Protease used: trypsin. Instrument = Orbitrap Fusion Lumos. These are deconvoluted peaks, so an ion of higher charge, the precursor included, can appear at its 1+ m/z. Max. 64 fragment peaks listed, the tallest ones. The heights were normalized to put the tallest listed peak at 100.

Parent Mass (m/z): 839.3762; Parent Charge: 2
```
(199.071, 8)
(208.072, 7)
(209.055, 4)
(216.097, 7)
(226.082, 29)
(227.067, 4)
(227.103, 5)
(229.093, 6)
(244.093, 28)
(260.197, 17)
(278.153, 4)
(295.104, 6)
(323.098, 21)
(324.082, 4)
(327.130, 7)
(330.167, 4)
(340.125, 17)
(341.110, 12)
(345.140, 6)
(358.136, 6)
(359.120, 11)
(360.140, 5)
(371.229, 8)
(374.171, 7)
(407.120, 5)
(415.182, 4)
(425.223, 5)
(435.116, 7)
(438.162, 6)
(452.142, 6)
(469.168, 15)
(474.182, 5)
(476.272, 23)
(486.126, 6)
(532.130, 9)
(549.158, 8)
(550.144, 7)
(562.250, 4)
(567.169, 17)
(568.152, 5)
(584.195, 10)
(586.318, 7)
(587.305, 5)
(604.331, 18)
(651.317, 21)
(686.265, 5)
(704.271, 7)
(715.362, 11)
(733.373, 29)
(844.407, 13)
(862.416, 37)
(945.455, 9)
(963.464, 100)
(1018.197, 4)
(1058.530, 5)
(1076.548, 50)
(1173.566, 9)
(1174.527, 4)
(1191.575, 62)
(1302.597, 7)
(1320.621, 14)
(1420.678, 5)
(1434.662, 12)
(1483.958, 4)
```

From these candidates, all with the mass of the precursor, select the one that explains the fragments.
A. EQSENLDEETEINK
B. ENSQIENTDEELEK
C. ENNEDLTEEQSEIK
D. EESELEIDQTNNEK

C, that is, ENNEDLTEEQSEIK. Number of matched b and y ions: 5 for A, 2 for B, 12 for C and 1 for D.

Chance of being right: 99%
Annotation: 963.464: y8+ | 1191.575: y10+ | 1076.548: y9+ | 862.416: y7+ | 226.082: b2-H2O+ | 733.373: y6+ | 244.093: b2+ | 476.272: y4+ | 604.331: y5+ | 340.125: b3-H2O+ | 260.197: y2+ | 469.168: b4-H2O+ | 1320.621: y11+ | 844.407: y7-H2O+ | 1434.662: y12+ | 341.110: b3-NH3+ | 715.362: y6-H2O+ | 359.120: internal-NED | 584.195: b5-H2O+ | 1173.566: y10-H2O+ | 945.455: y8-H2O+ | 371.229: y3-H2O+ | 1302.597: y11-H2O+ | 586.318: y5-H2O+ | 216.097: a2+ | 327.130: internal-EQS-H2O | 229.093: internal-NN | 358.136: b3+ | 345.140: internal-EQS | 1058.530: y9-H2O+ | 474.182: internal-EEQS | 587.305: y5-NH3+ | 360.140: internal-TEE | 330.167: internal-DLT | 227.067: b2-NH3+